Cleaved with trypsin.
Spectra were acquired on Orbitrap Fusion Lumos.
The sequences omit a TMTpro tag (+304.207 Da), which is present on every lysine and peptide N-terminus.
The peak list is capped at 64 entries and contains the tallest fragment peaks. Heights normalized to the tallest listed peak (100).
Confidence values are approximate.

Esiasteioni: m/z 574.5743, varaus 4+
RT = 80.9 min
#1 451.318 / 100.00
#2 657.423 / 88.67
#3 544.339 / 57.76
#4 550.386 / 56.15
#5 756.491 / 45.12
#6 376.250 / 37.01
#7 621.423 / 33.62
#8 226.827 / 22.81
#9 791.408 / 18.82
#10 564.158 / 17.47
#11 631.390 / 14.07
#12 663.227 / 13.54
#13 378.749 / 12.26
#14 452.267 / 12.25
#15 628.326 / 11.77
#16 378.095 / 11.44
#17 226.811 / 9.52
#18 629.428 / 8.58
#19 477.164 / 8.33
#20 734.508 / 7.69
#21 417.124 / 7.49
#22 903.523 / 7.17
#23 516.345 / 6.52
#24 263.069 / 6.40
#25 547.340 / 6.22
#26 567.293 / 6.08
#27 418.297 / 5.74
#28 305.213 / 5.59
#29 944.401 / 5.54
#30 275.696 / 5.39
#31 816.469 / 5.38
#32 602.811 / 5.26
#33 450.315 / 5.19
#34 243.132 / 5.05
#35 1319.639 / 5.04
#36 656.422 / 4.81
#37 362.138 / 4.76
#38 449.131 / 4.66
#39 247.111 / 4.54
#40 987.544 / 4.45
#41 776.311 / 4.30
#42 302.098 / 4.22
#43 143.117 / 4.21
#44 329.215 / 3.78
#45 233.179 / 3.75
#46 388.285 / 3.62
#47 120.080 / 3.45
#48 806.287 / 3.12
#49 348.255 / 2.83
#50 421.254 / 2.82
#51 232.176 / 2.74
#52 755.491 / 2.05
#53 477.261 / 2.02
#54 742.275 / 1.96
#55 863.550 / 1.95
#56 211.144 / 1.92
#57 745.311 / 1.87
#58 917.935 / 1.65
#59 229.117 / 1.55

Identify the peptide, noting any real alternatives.
APAIVM[Oxidation]DDADLELAVK, very strong

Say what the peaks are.
internal-DL = 229.117 | internal-LE = 243.132 | internal-VM[Oxidation] = 247.111 | internal-M[Oxidation]D = 263.069 | y2(2+) = 275.696 | internal-DDA = 302.098 | whole tag = 305.213 | a1 = 348.255 | internal-VM[Oxidation]D = 362.138 | b1 = 376.250 | internal-M[Oxidation]DD = 378.095 | internal-DDAD = 417.124 | internal-M[Oxidation]DDA = 449.131 | y1 = 451.318 | internal-VM[Oxidation]DD = 477.164 | a3 = 516.345 | b3 = 544.339 | y2 = 550.386 | y3 = 621.423 | a4 = 629.428 | b4 = 657.423 | y4 = 734.508 | b5 = 756.491 | y5 = 863.550 | b6 = 903.523 | b10 = 1319.639
Looks chimeric with: LEEDLGQPLFVR, 3+, precursor 573.99. Ions: y3 = 421.254 | b2 = 547.340 | y5 = 631.390 | b4 = 791.408 | y7 = 816.469